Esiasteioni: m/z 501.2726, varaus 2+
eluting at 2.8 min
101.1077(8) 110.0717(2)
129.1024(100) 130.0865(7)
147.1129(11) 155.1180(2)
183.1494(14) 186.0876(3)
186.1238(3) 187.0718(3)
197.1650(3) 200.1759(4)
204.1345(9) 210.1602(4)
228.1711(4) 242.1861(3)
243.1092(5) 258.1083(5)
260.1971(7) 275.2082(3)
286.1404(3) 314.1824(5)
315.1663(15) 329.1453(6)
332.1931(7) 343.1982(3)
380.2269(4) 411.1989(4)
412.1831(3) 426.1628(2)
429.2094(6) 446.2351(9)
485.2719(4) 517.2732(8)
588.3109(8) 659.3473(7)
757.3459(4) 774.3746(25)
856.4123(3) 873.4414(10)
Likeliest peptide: KVDAAANQGK - 0.99
Formula: C41H72N14O15
Precursor mass error: +0.5 ppm
Share of listed intensity explained: 86%
Backbone bonds with an ion: 9 of 9
Explained peaks: 147.1129 (y(1)); 204.1345 (y(2)); 332.1931 (y(3)); 446.2351 (y(4)); 517.2732 (y(5)); 588.3109 (y(6)); 659.3473 (y(7)); 774.3746 (y(8)); 873.4414 (y(9)); 228.1711 (b(2)); 343.1982 (b(3)); 485.2719 (b(5)); 129.1024 (y(1)-H2O); 130.0865 (y(1)-NH3); 186.1238 (y(2)-H2O); 314.1824 (y(3)-H2O); 315.1663 (y(3)-NH3); 429.2094 (y(4)-NH3); 757.3459 (y(8)-NH3); 856.4123 (y(9)-NH3); 210.1602 (b(2)-H2O); 101.1077 (a(1)); 200.1759 (a(2)); 186.0876 (internal-AN); 187.0718 (internal-DA); 243.1092 (internal-NQ); 258.1083 (internal-DAA); 286.1404 (internal-VDA); 329.1453 (internal-DAAA)

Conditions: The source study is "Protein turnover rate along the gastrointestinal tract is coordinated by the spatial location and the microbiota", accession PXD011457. Sample origin: Mus musculus. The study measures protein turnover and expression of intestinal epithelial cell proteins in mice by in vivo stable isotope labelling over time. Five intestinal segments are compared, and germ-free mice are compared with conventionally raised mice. Sample conditions: fraction: SAX fraction pH 11. Peptides were generated by digestion with trypsin. Fragmentation was carried out by HCD.